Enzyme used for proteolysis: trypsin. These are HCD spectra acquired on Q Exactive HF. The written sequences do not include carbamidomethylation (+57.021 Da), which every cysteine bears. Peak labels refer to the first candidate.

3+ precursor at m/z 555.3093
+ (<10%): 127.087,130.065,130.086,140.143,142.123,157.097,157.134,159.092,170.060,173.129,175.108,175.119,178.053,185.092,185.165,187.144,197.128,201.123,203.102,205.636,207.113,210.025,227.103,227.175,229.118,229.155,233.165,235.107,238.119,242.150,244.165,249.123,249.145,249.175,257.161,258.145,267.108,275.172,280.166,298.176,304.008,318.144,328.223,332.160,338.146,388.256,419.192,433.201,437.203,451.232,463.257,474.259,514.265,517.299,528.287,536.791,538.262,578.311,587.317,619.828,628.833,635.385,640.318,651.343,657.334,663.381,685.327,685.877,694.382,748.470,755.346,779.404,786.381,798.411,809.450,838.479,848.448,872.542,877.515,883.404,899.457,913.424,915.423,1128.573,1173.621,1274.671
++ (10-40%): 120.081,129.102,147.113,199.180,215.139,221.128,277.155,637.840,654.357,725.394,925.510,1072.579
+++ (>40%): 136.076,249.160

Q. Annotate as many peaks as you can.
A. y1+ +K (147.113), y2+ +Q (275.172), y3+ +L (388.256), y4+ +E (517.299), y5+ +H (654.357), y6+ +A (725.394), y7+ +L (838.479), y8+ +S (925.510), y8++ (463.257), y9+ +F (1072.579), y9++ (536.791), y10+ +T (1173.621), y10++ (587.317), y11+ +T (1274.671), y11++ (637.840), y12++ +I (694.382), b2+ +YL (277.155), y1-H2O+ (129.102), y1-NH3+ (130.086), y2-H2O+ (257.161), y2-NH3+ (258.145), y10-H2O++ (578.311), y11-H2O++ (628.833), a2+ (249.160), internal SL-CO (173.129), internal TT-CO (175.108), internal TT-H2O (185.092), internal IT-CO (187.144), internal IT-H2O (197.128), internal LI-CO (199.180), internal SL (201.123), internal TT (203.102), internal FS-CO (207.113), internal IT (215.139), internal TF-CO (221.128), internal LI (227.175), internal FS (235.107), internal LQ (242.150), internal TF (249.123), internal HE (267.108), internal LIT (328.223), internal AHE (338.146), internal TTFS (437.203), internal LAHE (451.232), imm(F) (120.081), imm(Y) (136.076)

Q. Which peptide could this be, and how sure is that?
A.
#1 YLITTFSLAHELQK 99%